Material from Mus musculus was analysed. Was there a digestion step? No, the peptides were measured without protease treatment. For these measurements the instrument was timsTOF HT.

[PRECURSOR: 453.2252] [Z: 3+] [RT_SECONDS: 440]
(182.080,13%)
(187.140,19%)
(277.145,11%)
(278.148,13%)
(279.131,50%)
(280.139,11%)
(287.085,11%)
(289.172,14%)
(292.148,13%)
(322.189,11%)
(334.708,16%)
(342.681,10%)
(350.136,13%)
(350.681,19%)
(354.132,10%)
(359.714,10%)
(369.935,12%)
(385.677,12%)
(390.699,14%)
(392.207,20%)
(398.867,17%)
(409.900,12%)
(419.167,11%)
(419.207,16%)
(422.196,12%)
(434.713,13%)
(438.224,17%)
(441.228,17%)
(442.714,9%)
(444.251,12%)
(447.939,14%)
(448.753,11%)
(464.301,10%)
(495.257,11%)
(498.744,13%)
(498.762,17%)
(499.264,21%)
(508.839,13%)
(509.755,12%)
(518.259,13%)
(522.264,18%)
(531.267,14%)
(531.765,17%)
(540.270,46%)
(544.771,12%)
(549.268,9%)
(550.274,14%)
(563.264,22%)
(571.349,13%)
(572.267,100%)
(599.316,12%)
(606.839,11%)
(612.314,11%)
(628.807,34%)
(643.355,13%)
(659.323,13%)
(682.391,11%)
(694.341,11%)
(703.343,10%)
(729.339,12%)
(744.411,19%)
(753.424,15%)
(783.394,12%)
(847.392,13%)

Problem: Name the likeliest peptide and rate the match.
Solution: {"TIM(+15.99)DHTVKHPY": 0.99}

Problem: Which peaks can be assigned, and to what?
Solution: 182.080 [y(1) +Y], 279.131 [y(2) +P], 643.355 [y(5) +VKH], 744.411 [y(6) +T], 441.228 [y(7)^2 +H], 498.744 [y(8)^2 +D], 572.267 [y(9)^2 +M(+15.99)], 628.807 [y(10)^2 +I], 540.270 [b(9)^2], 563.264 [y(9)-H2O^2], 531.267 [b(9)-H2O^2], 531.765 [b(9)-NH3^2]